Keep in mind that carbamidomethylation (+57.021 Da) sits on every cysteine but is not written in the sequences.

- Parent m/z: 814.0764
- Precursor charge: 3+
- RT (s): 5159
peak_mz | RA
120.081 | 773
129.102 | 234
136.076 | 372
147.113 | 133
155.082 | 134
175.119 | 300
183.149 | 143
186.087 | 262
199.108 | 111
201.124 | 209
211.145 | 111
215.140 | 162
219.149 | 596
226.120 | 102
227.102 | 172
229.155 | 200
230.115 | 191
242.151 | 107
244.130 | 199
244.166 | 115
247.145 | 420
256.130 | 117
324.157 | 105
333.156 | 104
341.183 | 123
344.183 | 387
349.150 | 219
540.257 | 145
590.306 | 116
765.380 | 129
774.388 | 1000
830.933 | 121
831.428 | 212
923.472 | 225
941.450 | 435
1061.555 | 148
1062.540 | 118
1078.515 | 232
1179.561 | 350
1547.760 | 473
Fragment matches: 120.081 F immonium, 136.076 Y immonium, 155.082 PG internal, 175.119 y1, 183.149 LP-28 internal, 186.087 AN internal, 211.145 LP internal, 215.140 TI internal, 219.149 a2, 230.115 SAA internal, 242.151 AAV internal, 247.145 b2, 256.130 PGT internal, 333.156 FAN internal, 349.150 ANY internal, 765.380 y15-18^2+, 774.388 y15^2+, 830.933 y16^2+, 831.428 y16^2+ iso1, 923.472 y18^2+, 941.450 y9, 1078.515 y10, 1179.561 y11, 1547.760 y15
Ranking:
* VFANYANLPGTITHGMYSSAAVR (0.90)
Chemical formula: C109H166N30O32S
Calculated mass: 2439.2005 Da
Error: +2.8 ppm
Bond coverage: 8 of 22
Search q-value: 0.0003
Neutral mass: 2439.207 Da
Stretches of unproven order: V1-F2, A3-Y5, A6-N7, P9-I12, G15-V22

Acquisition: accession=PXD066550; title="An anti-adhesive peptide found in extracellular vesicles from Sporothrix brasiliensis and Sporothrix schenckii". Species of origin: Sporothrix sp. Digested with trypsin. How were the spectra acquired? On Orbitrap Exploris 480, using HCD.